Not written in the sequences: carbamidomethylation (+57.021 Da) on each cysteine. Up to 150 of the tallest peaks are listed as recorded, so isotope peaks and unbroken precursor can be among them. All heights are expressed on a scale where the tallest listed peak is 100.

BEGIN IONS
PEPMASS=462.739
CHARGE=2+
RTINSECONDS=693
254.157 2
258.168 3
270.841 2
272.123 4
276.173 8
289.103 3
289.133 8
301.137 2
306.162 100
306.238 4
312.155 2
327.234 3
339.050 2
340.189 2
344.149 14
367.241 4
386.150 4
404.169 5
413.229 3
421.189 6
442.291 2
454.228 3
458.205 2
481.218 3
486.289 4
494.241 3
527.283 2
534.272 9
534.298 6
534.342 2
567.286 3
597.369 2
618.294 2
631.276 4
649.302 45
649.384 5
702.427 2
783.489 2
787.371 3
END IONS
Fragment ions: 276.173: b2, 289.133: y2-NH3, 306.162: y2, 344.149: int(DID), 421.189: y3, 454.228: precursor-NH3(2+), 534.272: y4, 649.302: y5
Matches:
1) FKDIDMR, 98%
Mods: none | Formula: C40H65N11O12S | Theoretical neutral mass: 923.4535 Da | Cleavages seen: 4 of 6

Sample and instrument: The sample was taken from Hordeum vulgare. Digestion enzyme: trypsin. Instrument = maXis.